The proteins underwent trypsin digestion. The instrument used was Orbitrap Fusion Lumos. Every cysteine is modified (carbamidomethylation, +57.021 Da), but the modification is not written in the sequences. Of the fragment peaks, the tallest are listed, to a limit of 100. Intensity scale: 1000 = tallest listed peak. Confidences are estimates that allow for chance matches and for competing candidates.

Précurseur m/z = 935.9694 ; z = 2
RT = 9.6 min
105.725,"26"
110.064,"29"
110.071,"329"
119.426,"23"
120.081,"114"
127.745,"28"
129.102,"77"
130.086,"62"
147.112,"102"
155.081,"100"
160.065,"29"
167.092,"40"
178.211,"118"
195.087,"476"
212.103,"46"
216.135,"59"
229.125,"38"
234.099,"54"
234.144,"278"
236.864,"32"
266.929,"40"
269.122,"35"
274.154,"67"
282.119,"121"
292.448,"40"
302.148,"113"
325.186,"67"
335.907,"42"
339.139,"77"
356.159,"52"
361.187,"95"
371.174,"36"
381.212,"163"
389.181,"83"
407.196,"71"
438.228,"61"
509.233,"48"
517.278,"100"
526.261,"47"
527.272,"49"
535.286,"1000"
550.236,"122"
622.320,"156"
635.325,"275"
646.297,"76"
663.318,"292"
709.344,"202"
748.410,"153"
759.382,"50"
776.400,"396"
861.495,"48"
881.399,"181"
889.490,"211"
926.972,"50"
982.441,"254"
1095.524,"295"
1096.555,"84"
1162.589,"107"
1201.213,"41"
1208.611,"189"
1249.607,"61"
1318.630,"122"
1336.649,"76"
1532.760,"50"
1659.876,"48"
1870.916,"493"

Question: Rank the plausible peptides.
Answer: HGSGPNIILTGDSSPGFSK
Conf.: 99%
Not ruled out: n/a

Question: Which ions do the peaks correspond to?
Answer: 110.071 imm H, 120.081 imm F, 129.102 y1-H2O, 130.086 y1-NH3, 147.112 y1, 155.081 internal GP, 167.092 a2, 195.087 b2, 212.103 internal PN, 216.135 y2-H2O, 234.144 y2, 269.122 internal GPN, 282.119 b3, 302.148 internal PGF, 325.186 internal PNI, 339.139 b4, 381.212 y3, 389.181 internal SPGF, 438.228 y4, 517.278 y5-H2O, 535.286 y5, 550.236 b6, 622.320 y6, 635.325 a7, 646.297 b7-NH3, 663.318 b7, 709.344 y7, 748.410 a8, 759.382 b8-NH3, 776.400 b8, 861.495 a9, 881.399 y9, 889.490 b9, 926.972 parent-H2O²⁺, 982.441 y10, 1095.524 y11, 1162.589 b12, 1208.611 y12, 1249.607 b13, 1318.630 b14-H2O, 1336.649 b14, 1870.916 parent

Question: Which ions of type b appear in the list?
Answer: b2, b3, b4, b6, b7, b8, b9, b12, b13 and b14.

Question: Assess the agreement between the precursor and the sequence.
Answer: +1.2 ppm, based on a calculated m/z of 935.9683.